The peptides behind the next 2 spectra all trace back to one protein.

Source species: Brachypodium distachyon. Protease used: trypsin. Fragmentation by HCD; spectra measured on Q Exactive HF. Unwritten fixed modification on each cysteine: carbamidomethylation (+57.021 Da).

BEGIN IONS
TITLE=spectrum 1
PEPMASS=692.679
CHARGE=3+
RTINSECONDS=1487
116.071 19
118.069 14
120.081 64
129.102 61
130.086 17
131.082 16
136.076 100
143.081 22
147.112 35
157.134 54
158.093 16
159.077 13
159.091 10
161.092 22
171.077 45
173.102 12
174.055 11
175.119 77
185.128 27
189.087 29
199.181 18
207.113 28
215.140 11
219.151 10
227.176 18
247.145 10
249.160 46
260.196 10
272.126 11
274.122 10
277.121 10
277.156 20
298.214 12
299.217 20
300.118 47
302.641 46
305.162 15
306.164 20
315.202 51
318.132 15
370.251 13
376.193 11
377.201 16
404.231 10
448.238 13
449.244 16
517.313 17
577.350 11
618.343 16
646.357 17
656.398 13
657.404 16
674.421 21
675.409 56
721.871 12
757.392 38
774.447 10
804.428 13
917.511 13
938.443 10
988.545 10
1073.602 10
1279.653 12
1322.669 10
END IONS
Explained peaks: y1 +K 147.11 | y2 +L 260.20 | y5 +DDK 618.34 | y6 +W 804.43 | y7 +L 917.51 | y8 +A 988.55 | y11 +GNY 1322.67 | b2 +IY 277.16 | y1-H2O 129.10 | y1-NH3 130.09 | a2 249.16 | imm. F 120.08 | imm. Y 136.08 | imm. W 159.09
Peptide: IYSFNEGNYALWDDKLK
Probability correct: 99%

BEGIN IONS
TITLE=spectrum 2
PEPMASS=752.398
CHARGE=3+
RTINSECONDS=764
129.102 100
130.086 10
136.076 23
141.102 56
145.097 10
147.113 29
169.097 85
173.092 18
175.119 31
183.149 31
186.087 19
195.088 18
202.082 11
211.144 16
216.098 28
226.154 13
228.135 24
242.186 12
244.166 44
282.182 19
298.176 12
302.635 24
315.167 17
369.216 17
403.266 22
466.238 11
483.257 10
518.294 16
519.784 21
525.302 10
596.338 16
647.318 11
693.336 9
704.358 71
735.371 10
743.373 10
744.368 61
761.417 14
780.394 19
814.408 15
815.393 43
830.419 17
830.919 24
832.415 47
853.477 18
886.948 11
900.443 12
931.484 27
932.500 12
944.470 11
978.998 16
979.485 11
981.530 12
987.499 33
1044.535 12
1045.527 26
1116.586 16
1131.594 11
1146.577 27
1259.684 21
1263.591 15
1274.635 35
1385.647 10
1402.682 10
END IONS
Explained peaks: y1 +K 147.11 | y3 +QK 403.27 | y4 +D 518.29 | y6 +GE 704.36 | y7 +Q 832.42 | y8 +V 931.48 | y9 +N 1045.53 | y10 +T 1146.58 | y12 +GA 1274.64 | y13 +Q 1402.68 | y16^2 +TGV 830.42 | y19^2 +SNL 987.50 | b2 +AP 169.10 | b3 +I 282.18 | b4 +S 369.22 | b5 +N 483.26 | b6 +L 596.34 | b9 +TGV 853.48 | b10 +Q 981.53 | y1-H2O 129.10 | y1-NH3 130.09 | y5-H2O^2 315.17 | y7-H2O 814.41 | y7-NH3 815.39 | y13-NH3^2 693.34 | a2 141.10 | internal AT-CO 145.10 | internal AT 173.09 | internal PI-CO 183.15 | internal QG 186.09 | internal SN 202.08 | internal PI 211.14 | internal TN 216.10 | internal NL 228.14 | internal PIS 298.18 | internal PISNL 525.30 | y16^2 M+1 830.92
Peptide: APISNLTGVQGATNVQGEDQKK
Probability correct: 99%

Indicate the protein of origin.
Fructose-1,6-bisphosphatase, chloroplastic (LOC100840857, A0A2K2DTT5).

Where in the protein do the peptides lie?
APISNLTGVQGATNVQGEDQKK (174-195), IYSFNEGNYALWDDKLK (345-361).

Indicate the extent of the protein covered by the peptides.
They cover 8% of the protein, 39 of its 469 residues.